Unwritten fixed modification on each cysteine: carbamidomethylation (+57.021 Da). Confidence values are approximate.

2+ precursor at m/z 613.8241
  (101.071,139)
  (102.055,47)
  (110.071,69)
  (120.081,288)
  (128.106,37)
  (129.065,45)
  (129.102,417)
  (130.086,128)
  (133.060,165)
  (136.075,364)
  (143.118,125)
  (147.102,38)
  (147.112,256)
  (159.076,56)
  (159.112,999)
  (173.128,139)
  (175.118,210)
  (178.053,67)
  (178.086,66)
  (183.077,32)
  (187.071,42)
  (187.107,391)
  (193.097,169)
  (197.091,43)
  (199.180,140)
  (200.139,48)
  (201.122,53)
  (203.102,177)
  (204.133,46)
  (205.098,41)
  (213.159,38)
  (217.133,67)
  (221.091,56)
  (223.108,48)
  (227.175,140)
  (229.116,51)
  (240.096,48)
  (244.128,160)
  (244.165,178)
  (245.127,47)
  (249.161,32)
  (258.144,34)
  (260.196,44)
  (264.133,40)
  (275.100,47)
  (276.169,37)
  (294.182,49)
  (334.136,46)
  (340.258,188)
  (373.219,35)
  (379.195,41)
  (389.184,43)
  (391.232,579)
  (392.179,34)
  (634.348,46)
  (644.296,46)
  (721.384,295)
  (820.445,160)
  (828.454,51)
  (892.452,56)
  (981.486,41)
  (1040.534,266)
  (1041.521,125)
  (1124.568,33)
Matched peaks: 147.112 y1+; 294.182 y2+; 391.232 y3+; 634.348 y6+; 721.384 y7+; 820.445 y8+; 1040.534 y10+; 187.107 b2+; 244.128 b3+; 129.102 y1-H2O+; 130.086 y1-NH3+; 276.169 y2-H2O+; 373.219 y3-H2O+; 389.184 b4-H2O+; 159.112 a2+; 193.097 internal-GY-CO; 217.133 internal-PF-CO; 221.091 internal-GY; 245.127 internal-PF; 120.081 imm F; 136.075 imm Y
Putative peptide: SVGYVSSGVPFK
Confidence in the match: 0.99
Molecular formula: C57H87N13O17; Calculated monoisotopic mass: 1225.6343 Da; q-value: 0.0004; From protein: WD40 repeat-containing protein (wdr36, Q550V0); Protein positions: 13-24; Taxon: Dictyostelium discoideum; Observed mass: 1225.634 Da

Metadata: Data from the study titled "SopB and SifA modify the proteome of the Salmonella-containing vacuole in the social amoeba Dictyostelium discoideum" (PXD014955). The study covers Dictyostelium discoideum and Salmonella enterica subsp. enterica serovar Typhimurium str. 14028S. The sample: fraction: gel slice 3. The protein sample was treated with trypsin for digestion. Acquisition: HCD on Q Exactive.